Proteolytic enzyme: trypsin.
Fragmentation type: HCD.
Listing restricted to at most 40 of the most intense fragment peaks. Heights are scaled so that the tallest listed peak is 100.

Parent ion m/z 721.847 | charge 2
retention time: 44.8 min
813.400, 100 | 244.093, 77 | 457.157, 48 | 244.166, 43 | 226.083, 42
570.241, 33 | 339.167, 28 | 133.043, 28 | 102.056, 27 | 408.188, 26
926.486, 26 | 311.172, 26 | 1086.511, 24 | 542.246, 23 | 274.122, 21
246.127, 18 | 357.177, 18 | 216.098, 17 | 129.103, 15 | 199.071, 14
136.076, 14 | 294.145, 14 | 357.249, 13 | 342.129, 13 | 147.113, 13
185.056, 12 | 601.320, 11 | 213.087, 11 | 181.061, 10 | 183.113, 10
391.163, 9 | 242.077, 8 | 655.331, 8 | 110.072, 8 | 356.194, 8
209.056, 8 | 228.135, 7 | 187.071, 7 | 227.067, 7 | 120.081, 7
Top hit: ENIC[+57.0215]LPDEDLPK
Confidence: high
Mods: carbamidomethylation on C4
Molecular formula: C61H99N15O23S
Calculated mass: 1441.6759 Da
Neutral mass: 1441.679 Da
Matched peaks:
813.400 y_7
244.093 b_2
457.157 PDED internal
244.166 y_2
226.083 b_2-H2O
570.241 PDEDL internal
339.167 b_3-H2O
133.043 imm(C(cam))
102.056 a_1
926.486 y_8
1086.511 y_9
274.122 IC[+57.0215] internal
246.127 IC[+57.0215]-CO internal
357.177 b_3
216.098 a_2
129.103 y_1-H2O
357.249 y_3
342.129 PDE internal
147.113 y_1
601.320 y_5
213.087 PD internal
228.135 NI internal
227.067 b_2-NH3